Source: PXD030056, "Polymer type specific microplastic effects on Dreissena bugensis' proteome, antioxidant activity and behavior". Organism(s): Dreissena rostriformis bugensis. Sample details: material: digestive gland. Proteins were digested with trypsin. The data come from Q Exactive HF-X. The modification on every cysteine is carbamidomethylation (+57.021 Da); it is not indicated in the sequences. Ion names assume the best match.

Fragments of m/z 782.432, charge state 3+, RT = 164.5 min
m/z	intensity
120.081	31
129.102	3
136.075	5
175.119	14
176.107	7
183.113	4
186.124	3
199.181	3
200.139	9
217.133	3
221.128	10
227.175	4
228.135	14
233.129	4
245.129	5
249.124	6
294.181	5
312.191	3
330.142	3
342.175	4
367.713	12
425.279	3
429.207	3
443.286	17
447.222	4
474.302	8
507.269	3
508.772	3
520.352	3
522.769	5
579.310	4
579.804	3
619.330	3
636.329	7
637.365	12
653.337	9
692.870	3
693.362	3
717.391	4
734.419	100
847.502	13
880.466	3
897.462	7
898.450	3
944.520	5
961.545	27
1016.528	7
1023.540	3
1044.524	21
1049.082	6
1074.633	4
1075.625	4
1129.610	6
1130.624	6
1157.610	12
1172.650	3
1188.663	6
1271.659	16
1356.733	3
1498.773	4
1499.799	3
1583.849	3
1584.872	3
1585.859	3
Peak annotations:
175.119 y1
474.302 y4
637.365 y5
734.419 y6
367.713 y6 2+
847.502 y7
961.545 y8
1074.633 y9
1188.663 y10
1049.082 y17 2+
249.124 b2
653.337 b5
897.462 b7
1044.524 b8
522.769 b8 2+
1157.610 b9
579.310 b9 2+
1271.659 b10
636.329 b10 2+
692.870 b11 2+
1498.773 b12
717.391 y6-NH3
944.520 y8-NH3
221.128 a2
1016.528 a8
1129.610 a9
200.139 IN-CO internal
217.133 PF-CO internal
228.135 IN internal
245.129 PF internal
342.175 NLN internal
447.222 PYSV internal
120.081 Imm-F
136.075 Imm-Y
Potential peptides:
1. FTTFRPFFINLNLPYSVIR	very high, 99%
Elemental formula: C115H169N27O26; Share of listed intensity explained: 78%; Backbone bonds with an ion: 12 of 18; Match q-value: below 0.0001; Neutral mass: 2344.274 Da